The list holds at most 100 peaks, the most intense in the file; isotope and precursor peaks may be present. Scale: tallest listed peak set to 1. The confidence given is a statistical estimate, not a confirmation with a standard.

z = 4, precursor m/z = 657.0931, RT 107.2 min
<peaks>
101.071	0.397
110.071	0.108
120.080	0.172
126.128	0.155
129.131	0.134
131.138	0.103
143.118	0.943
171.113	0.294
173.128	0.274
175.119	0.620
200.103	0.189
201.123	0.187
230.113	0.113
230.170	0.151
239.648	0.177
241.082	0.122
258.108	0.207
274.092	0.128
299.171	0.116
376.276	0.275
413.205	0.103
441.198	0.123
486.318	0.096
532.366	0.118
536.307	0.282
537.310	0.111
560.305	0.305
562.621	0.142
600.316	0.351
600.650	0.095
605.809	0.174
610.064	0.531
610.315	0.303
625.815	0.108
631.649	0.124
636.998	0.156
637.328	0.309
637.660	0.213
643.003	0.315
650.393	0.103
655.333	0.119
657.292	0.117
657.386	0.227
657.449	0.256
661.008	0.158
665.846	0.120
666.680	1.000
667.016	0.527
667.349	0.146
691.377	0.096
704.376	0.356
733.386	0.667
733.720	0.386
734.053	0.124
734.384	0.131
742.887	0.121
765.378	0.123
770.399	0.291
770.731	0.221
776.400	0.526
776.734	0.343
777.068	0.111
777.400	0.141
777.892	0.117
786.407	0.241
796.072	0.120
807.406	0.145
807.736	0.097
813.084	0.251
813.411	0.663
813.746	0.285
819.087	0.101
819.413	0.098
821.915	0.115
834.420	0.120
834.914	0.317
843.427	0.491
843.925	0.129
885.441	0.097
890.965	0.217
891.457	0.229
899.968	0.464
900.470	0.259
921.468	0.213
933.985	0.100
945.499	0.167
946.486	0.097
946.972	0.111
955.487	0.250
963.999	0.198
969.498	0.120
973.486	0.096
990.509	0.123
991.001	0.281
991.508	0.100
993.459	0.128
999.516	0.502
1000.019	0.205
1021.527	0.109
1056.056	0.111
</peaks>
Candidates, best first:
  GLQESLAQLNSHLDRQVEEFRR | 0.99
Modified residues: none
Chemical formula: C111H181N37O37
Bonds covered: 14 of 21
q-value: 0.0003
Source protein: Apolipoprotein A-IV (APOA4, M3W955)
Taxon: Felis catus
Observed mass: 2624.343 Da
Explained peaks:
imm Q: 101.071
imm H: 110.071
imm F: 120.080
reporter ion: 126.128
reporter ion: 129.131
reporter ion: 131.138
a2: 143.118
b2: 171.113
internal SL-CO: 173.128
y1: 175.119
internal AQ: 200.103
internal SL: 201.123
internal QE-CO: 230.113
y3++: 239.648
internal QE: 258.108
b3: 299.171
y8++: 560.305
y13+++: 562.621
y14+++: 600.316
y14+++ 13C: 600.650
b6-H2O: 610.315
y15+++: 643.003
y10-NH3++: 665.846
y16+++: 666.680
y16+++ 13C: 667.016
y16+++ 13C2: 667.349
y17+++: 704.376
y18+++: 733.386
y18+++ 13C: 733.720
y18+++ 13C2: 734.053
y18+++ 13C3: 734.384
y11++: 742.887
y19+++: 776.400
y19+++ 13C: 776.734
y19+++ 13C2: 777.068
y19+++ 13C3: 777.400
y12-NH3++: 777.892
y12++: 786.407
y20+++: 819.087
y13-H2O++: 834.420
y13-NH3++: 834.914
y13++: 843.427
y13++ 13C: 843.925
y14-H2O++: 890.965
y14++: 899.968
y14++ 13C: 900.470
b17++: 945.499
y15-NH3++: 955.487
y15++: 963.999
y16-H2O++: 990.509
y16-NH3++: 991.001
y16-NH3++ 13C: 991.508
y16++: 999.516
y16++ 13C: 1000.019
y17++: 1056.056

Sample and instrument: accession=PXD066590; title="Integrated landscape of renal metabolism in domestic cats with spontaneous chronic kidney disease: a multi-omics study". Source organism: Felis catus. Experimental condition: material: kidney medulla. Proteolytic enzyme: trypsin. Instrument of acquisition: Orbitrap Fusion Lumos.